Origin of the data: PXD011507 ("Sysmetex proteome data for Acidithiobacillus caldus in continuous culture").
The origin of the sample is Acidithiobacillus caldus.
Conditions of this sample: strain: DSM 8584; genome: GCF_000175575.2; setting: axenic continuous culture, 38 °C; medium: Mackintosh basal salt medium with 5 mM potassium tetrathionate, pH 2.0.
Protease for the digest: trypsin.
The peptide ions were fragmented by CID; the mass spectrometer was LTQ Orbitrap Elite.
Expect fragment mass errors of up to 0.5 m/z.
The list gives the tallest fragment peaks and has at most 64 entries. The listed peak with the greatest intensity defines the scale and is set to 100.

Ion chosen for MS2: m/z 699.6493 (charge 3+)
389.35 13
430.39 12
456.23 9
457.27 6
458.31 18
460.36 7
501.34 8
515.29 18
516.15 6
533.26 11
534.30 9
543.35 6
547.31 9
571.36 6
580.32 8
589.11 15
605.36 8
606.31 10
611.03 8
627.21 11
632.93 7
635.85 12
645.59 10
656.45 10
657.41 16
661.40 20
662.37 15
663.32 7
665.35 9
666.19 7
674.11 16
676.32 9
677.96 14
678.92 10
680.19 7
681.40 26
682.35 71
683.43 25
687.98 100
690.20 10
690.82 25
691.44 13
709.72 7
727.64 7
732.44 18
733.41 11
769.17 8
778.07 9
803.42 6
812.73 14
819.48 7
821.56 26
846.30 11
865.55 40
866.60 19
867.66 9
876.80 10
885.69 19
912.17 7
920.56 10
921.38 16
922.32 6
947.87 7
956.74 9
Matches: {"ANAAQSTADQ[+0.9840]AM[+15.9949]STANSANQK": "45%", "ANAAQSTADQAM[+15.9949]STAN[+0.9840]SANQK": "20%", "ANAAQ[+0.9840]STADQAM[+15.9949]STANSANQK": "10%", "AN[+0.9840]AAQSTADQAM[+15.9949]STANSANQK": "10%"}
From protein: Lipoprotein (BAE27_07900, A0A1E7YZ59) | Organism: Acidithiobacillus caldus | Precursor neutral mass: 2095.926 Da
Fragment annotation, taking the likeliest candidate: [(821.56, "y16++"), (661.40, "y6"), (885.69, "y17++"), (732.44, "y7"), (389.35, "y3"), (920.56, "y9"), (778.07, "y15++"), (456.23, "b5"), (547.31, "y5"), (956.74, "y19++"), (819.48, "b17++"), (727.64, "y14++"), (632.93, "b13++"), (460.36, "y4"), (543.35, "b6")]